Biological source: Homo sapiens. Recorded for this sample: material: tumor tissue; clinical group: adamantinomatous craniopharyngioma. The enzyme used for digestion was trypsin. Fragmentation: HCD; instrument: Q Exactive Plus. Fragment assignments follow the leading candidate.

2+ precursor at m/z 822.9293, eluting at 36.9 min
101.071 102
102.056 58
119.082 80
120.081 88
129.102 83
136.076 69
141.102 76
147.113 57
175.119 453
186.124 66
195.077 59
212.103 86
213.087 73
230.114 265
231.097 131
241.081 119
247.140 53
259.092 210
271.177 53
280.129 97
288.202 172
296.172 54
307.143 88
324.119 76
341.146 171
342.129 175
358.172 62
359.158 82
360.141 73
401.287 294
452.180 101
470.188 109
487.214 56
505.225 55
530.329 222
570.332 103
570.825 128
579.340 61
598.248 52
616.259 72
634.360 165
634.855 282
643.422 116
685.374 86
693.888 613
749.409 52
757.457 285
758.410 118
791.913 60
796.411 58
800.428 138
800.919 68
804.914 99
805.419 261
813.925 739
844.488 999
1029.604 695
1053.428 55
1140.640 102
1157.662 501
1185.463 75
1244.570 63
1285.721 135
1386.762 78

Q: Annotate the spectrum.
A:
mz,ion
175.12,y1 +R
288.20,y2 +L
401.29,y3 +L
530.33,y4 +E
757.46,y6 +NL
844.49,y7 +S
1029.60,y8 +K[+57.0215]
1157.66,y9 +Q
579.34,y9++
1285.72,y10 +Q
1386.76,y11 +T
693.89,y11++
758.41,y12++ +E
259.09,b2 +EE
360.14,b3 +T
616.26,b5 +QQ
1244.57,b10
271.18,y2-NH3
1140.64,y9-NH3
570.33,y9-H2O++
570.83,y9-NH3++
634.36,y10-H2O++
634.86,y10-NH3++
685.37,y11-NH3++
749.41,y12-H2O++
241.08,b2-H2O
342.13,b3-H2O
470.19,b4-H2O
598.25,b5-H2O
102.06,a1
231.10,a2
813.93,prec-H2O++
212.10,int(TQ-H2O)
230.11,int(TQ)
341.15,int(ETQ-H2O)
358.17,int(TQQ)
359.16,int(ETQ)
487.21,int(ETQQ)
101.07,imm Q

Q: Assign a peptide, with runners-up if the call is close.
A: {"EETQQK[+57.0215]SNLELLR": "90%"}

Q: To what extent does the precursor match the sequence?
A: Since the calculated m/z is 822.9312, the error works out to -2.3 ppm.